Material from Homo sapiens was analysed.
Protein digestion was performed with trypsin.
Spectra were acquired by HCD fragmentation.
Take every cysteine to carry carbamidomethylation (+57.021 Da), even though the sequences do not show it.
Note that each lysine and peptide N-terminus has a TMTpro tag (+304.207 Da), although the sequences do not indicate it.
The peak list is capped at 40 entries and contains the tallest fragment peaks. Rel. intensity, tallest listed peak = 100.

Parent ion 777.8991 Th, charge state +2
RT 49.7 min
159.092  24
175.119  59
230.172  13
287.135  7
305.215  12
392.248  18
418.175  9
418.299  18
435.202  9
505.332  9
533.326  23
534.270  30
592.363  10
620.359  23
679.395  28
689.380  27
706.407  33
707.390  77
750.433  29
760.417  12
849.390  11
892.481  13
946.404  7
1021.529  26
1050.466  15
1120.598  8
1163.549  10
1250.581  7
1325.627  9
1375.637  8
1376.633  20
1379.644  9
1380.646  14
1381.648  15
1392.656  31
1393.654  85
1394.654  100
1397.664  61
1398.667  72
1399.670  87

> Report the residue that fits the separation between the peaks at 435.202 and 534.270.
Here the gap is 99.068, a match for valine (V) with its residue mass of 99.068.

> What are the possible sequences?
{"SISNWEVMER": 0.99}

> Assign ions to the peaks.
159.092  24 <Imm-W>
175.119  59 <y1>
230.172  13 <none>
287.135  7 <y2-NH3>
305.215  12 <whole tag>
392.248  18 <b1>
418.175  9 <y3-NH3>
418.299  18 <none>
435.202  9 <y3>
505.332  9 <b2>
533.326  23 <none>
534.270  30 <y4>
592.363  10 <b3>
620.359  23 <none>
679.395  28 <none>
689.380  27 <b4-NH3>
706.407  33 <b4>
707.390  77 <none>
750.433  29 <none>
760.417  12 <none>
849.390  11 <y6>
892.481  13 <b5>
946.404  7 <y7-NH3>
1021.529  26 <b6>
1050.466  15 <y8>
1120.598  8 <b7>
1163.549  10 <y9>
1250.581  7 <none>
1325.627  9 <none>
1375.637  8 <none>
1376.633  20 <none>
1379.644  9 <none>
1380.646  14 <none>
1381.648  15 <none>
1392.656  31 <none>
1393.654  85 <none>
1394.654  100 <none>
1397.664  61 <none>
1398.667  72 <none>
1399.670  87 <none>

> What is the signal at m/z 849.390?
The ion at m/z 849.390 is y6, corresponding to the last 6 residues (WEVMER), charge 1+.